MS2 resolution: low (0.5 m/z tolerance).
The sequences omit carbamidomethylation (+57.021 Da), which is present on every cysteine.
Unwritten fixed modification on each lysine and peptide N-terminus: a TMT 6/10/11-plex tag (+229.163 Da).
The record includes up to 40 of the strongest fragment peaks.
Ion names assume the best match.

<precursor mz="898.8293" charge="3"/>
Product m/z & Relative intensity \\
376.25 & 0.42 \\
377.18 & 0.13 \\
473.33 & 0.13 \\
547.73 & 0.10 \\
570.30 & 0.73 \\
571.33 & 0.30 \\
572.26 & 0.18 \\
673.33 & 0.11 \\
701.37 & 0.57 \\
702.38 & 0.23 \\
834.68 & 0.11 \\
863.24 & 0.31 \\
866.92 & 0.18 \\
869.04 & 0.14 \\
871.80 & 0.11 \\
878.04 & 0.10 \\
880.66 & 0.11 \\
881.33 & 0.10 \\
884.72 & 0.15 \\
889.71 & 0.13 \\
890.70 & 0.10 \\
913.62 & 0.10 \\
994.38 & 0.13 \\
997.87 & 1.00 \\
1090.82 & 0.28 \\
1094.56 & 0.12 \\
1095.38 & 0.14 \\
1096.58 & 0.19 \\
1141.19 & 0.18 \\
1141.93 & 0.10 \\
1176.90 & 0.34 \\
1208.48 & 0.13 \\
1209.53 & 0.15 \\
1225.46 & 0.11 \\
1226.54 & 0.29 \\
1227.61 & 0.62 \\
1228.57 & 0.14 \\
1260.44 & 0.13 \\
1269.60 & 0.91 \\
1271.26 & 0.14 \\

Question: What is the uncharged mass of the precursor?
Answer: Evaluating 3 × (m/z − 1.00728) gives 2693.466 Da.

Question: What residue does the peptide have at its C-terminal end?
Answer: Lysine (K)

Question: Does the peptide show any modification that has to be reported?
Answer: Nope.

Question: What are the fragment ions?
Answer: 376.25 -> y(1), 1094.56 -> y(5), 547.73 -> y(5)++, 834.68 -> y(10)++, 863.24 -> y(11)++, 913.62 -> y(12)++, 997.87 -> y(14)++, 1090.82 -> y(16)++, 1141.19 -> y(17)++, 1176.90 -> y(18)++, 701.37 -> b(5), 673.33 -> a(5), 377.18 -> y(1) iso1, 702.38 -> b(5) iso1

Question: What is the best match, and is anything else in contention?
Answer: {"IATGEPATGPSFLEKNSCK": 0.99}